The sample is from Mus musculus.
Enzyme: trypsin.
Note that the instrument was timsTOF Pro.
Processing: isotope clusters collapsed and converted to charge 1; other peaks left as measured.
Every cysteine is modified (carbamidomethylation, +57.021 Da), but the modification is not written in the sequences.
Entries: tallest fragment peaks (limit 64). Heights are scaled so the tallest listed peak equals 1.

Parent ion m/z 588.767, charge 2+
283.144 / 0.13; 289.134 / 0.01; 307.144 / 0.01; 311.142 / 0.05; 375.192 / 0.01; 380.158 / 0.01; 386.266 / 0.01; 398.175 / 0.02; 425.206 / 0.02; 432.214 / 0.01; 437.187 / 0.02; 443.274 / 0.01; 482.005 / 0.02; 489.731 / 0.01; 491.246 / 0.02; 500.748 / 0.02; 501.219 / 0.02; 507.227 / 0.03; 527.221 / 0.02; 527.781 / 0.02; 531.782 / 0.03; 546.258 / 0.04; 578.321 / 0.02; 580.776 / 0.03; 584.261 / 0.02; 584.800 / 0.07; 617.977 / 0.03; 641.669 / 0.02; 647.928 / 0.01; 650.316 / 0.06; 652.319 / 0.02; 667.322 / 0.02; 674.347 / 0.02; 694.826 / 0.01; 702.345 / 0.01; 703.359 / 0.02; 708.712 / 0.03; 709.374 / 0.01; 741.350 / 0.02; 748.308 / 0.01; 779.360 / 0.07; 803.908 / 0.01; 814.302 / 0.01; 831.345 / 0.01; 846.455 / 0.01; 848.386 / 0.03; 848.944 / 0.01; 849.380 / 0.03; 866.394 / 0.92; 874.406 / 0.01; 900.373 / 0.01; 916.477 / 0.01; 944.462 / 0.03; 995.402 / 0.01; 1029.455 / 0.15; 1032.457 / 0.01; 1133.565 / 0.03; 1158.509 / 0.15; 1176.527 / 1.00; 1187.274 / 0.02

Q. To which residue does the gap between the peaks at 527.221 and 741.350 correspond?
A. The gap amounts to 214.129; the matching residue is lysine (K) with hydroxyisobutyrylation at residue mass 214.132.

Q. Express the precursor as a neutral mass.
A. Neutral mass: 1175.519 Da; formula: (m/z − 1.00728) × 2.

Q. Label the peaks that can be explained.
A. 307.144 = y2 +CK; 650.316 = y4 +K[+86.0368]E; 779.360 = y5 +E; 866.394 = y6 +S; 1029.455 = y7 +Y; 311.142 = b2 +FY; 398.175 = b3 +S; 527.221 = b4 +E; 741.350 = b5 +K[+86.0368]; 289.134 = y2-18; 848.386 = y6-18; 849.380 = y6-17; 380.158 = b3-18; 283.144 = a2; 1176.527 = parent

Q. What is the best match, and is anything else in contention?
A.
1) FYSEK[+86.0368]ECK (90%)

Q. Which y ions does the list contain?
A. y2, y4, y5, y6 and y7.

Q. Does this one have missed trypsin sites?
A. No site was missed.